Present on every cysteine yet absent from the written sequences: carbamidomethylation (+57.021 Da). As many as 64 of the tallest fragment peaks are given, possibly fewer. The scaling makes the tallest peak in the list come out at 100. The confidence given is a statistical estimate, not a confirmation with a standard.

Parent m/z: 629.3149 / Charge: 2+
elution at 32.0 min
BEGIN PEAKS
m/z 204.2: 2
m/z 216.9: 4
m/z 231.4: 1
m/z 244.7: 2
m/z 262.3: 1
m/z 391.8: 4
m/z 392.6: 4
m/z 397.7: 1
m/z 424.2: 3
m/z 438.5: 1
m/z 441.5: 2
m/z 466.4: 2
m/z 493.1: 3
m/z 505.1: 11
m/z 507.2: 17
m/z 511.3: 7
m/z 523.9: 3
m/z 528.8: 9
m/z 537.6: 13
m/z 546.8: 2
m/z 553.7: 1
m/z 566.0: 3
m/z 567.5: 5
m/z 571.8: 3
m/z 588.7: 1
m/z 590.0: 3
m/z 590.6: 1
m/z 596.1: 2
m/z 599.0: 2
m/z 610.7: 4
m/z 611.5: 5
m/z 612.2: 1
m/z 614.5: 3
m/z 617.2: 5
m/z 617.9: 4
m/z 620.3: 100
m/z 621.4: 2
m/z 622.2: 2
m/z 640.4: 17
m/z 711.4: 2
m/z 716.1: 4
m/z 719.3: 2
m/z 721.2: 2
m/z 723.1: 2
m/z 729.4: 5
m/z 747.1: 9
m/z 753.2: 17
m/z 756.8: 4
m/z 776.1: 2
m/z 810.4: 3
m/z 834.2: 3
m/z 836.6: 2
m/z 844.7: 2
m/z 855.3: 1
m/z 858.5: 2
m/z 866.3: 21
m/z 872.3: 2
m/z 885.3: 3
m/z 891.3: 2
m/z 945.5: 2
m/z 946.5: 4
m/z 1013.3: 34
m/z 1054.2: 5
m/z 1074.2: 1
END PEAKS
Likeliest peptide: MIM[Oxidation]LIESGYGK, 0.98
PTMs: oxidation on M3
Molecular formula: C55H92N12O17S2
Precursor mass error: +0.6 ppm
Explained intensity: 65%
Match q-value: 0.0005
Species: Trichococcus patagoniensis
Neutral mass: 1256.615 Da
Order taken from the database: M1-I2, G8-Y9, G10-K11
Ion assignments: [(216.9, "a2"), (391.8, "b3"), (424.2, "y4"), (493.1, "y5-H2O"), (505.1, "b4"), (507.2, "y9^2"), (617.9, "b5"), (620.3, "precursor-H2O^2"), (622.2, "y6-H2O"), (640.4, "y6"), (719.3, "a6"), (747.1, "b6"), (753.2, "y7"), (834.2, "b7"), (866.3, "y8"), (1013.3, "y9"), (1054.2, "b9")]

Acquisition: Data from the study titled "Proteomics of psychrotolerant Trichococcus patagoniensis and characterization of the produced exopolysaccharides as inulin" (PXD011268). The sample originates from Trichococcus patagoniensis. The proteins were cleaved with trypsin. Fragmentation was carried out by CID, with LTQ Orbitrap as the instrument. The fragment scans are low resolution (about ±0.5 m/z).